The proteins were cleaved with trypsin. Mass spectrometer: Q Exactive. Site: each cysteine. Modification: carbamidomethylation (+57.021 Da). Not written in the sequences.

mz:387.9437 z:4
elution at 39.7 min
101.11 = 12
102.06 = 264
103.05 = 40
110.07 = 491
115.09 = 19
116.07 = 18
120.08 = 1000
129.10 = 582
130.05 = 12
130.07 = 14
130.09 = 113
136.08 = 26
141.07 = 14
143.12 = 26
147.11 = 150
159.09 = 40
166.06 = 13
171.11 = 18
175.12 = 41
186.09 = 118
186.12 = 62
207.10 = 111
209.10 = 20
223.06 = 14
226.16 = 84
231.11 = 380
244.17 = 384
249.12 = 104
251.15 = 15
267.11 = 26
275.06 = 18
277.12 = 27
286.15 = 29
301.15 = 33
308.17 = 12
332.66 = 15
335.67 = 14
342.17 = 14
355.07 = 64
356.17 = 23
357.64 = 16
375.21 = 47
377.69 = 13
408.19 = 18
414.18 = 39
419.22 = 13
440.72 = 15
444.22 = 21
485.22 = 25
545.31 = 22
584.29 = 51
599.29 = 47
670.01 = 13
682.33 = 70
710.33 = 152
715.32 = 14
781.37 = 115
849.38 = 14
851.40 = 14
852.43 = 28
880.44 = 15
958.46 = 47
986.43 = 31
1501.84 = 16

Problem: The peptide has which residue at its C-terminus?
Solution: The residue is lysine (K).

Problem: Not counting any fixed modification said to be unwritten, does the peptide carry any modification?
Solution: None to report.

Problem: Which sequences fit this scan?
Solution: EFEGKFEHAVMPK
Chance of being right: 99%

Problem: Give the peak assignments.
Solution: 147.11 = y1, 244.17 = y2, 375.21 = y3, 545.31 = y5, 277.12 = b2, 129.10 = y1-H2O, 130.09 = y1-NH3, 226.16 = y2-H2O, 849.38 = b7-H2O, 986.43 = b8-H2O, 102.06 = a1, 249.12 = a2, 143.12 = int(AV-CO), 171.11 = int(AV), 186.12 = int(GK), 209.10 = int(HA), 267.11 = int(EH), 308.17 = int(HAV), 414.18 = int(FEH), 485.22 = int(FEHA), 101.11 = K immonium, 110.07 = H immonium, 120.08 = F immonium

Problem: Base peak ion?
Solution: What appears at m/z 120.08 is F immonium, namely the immonium ion of phenylalanine.

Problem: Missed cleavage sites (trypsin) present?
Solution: It contains 1, located after K5.

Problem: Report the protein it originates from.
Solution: Aminotransferase class V-fold PLP-dependent enzyme (FUT82_07715, A0A0B7GV82, Treponema phagedenis), residues 125 to 137.